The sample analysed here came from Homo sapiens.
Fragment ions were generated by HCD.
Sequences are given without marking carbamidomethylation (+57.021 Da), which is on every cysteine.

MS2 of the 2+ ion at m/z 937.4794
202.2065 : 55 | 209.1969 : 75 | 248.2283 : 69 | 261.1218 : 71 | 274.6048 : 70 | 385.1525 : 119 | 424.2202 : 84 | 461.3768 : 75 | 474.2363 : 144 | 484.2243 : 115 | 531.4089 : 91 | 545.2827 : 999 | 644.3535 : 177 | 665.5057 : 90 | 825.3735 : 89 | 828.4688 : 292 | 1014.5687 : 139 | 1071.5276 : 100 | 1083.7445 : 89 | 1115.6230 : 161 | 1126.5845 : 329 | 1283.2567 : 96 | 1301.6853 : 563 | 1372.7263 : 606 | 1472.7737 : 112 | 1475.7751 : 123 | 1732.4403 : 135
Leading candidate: MPSSVAGETSVLAVPSWR
Conf.: 90%
Mods: none; Error: +2.1 ppm; Matched intensity: 63%; Bonds covered: 7 of 17; Organism: Homo sapiens
Peak assignments: {"y4": 545.2827, "y5": 644.3535, "y7": 828.4688, "y9": 1014.5687, "y10": 1115.6230, "y12": 1301.6853, "y13": 1372.7263, "b4-H2O": 385.1525, "b5-H2O": 484.2243}